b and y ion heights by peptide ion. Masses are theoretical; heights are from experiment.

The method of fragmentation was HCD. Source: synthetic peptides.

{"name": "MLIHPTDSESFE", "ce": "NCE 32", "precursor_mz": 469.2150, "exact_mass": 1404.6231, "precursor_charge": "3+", "peaks": [[148.060, 999, "y1"], [245.132, 240, "b2"], [295.129, 104, "y2"], [358.216, 33, "b3"], [495.275, 176, "b4"], [512.742, 24, "b9^2"], [693.375, 27, "b6"], [808.402, 64, "b7"], [895.434, 79, "b8"], [1024.477, 58, "b9"]]}

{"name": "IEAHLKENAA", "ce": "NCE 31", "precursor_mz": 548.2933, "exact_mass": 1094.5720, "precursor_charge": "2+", "peaks": [[161.092, 254, "y2"], [243.134, 999, "b2"], [275.135, 147, "y3"], [314.171, 141, "b3"], [391.711, 648, "y7^2"], [427.230, 843, "y8^2"], [451.230, 468, "b4"], [468.251, 198, "b8^2"], [491.751, 360, "y9^2"], [503.769, 495, "b9^2"], [532.273, 450, "y5"], [564.314, 430, "b5"], [645.357, 564, "y6"], [782.416, 451, "y7"], [853.453, 595, "y8"], [935.495, 134, "b8"], [982.495, 191, "y9"]]}

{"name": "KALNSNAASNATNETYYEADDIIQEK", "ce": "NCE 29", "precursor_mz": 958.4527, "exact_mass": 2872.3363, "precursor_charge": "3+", "peaks": [[147.113, 72, "y1"], [276.155, 146, "y2"], [404.214, 352, "y3"], [517.298, 446, "y4"], [572.291, 121, "b12^2"], [612.293, 64, "y10^2"], [629.313, 89, "b13^2"], [630.382, 208, "y5"], [693.825, 287, "y11^2"], [693.834, 287, "b14^2"], [744.349, 121, "y12^2"], [744.358, 121, "b15^2"], [745.409, 183, "y6"], [808.870, 58, "y13^2"], [825.890, 52, "b16^2"], [860.436, 390, "y7"], [907.421, 37, "b17^2"], [931.473, 733, "y8"], [1060.516, 711, "y9"], [1122.488, 37, "b21^2"], [1143.575, 155, "b12"], [1223.579, 999, "y10"], [1257.618, 68, "b13"], [1386.642, 482, "y11"], [1386.661, 482, "b14"], [1487.690, 286, "y12"], [1487.708, 286, "b15"], [1616.733, 55, "y13"], [1730.776, 38, "y14"]]}

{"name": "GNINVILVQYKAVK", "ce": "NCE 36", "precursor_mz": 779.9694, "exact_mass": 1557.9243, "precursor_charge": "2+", "peaks": [[147.113, 178, "y1"], [172.072, 999, "b2"], [246.181, 100, "y2"], [285.156, 392, "b3"], [317.218, 196, "y3"], [399.199, 222, "b4"], [445.313, 294, "y4"], [474.797, 33, "y8^2"], [498.267, 432, "b5"], [608.377, 331, "y5"], [611.351, 54, "b6"], [736.435, 267, "y6"], [835.504, 422, "y7"], [948.588, 695, "y8"], [1061.672, 659, "y9"], [1160.740, 120, "y10"], [1274.783, 191, "y11"]]}

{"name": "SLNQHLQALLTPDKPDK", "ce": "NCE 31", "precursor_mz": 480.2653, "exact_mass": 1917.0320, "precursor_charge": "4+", "peaks": [[147.113, 123, "y1"], [201.123, 245, "b2"], [262.140, 22, "y2"], [347.188, 27, "b6^2"], [350.187, 440, "y6^2"], [359.193, 310, "y3"], [400.711, 181, "y7^2"], [411.217, 26, "b7^2"], [446.735, 50, "b8^2"], [457.253, 35, "y8^2"], [487.287, 269, "y4"], [503.277, 34, "b9^2"], [513.795, 19, "y9^2"], [549.314, 23, "y10^2"], [573.313, 109, "y15^3"], [580.284, 38, "b5"], [602.314, 101, "y5"], [613.343, 18, "y11^2"], [669.885, 25, "y12^2"], [699.367, 999, "y6"], [738.414, 79, "y13^2"], [800.415, 431, "y7"], [892.464, 73, "b8"], [913.499, 194, "y8"], [1005.548, 58, "b9"], [1026.583, 29, "y9"]]}

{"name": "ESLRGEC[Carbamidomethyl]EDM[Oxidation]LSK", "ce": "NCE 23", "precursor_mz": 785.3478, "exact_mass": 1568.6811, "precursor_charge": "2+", "peaks": [[147.113, 370, "y1"], [234.145, 826, "y2"], [347.229, 86, "y3"], [486.267, 107, "b4"], [494.264, 951, "y4"], [609.291, 253, "y5"], [612.237, 546, "b10^2"], [668.779, 184, "b11^2"], [672.331, 278, "b6"], [712.295, 338, "b12^2"], [720.827, 803, "y12^2"], [898.365, 235, "y7"], [961.404, 385, "b8"], [1076.431, 999, "b9"], [1084.429, 96, "y9"], [1223.467, 190, "b10"], [1336.551, 507, "b11"], [1423.583, 300, "b12"]]}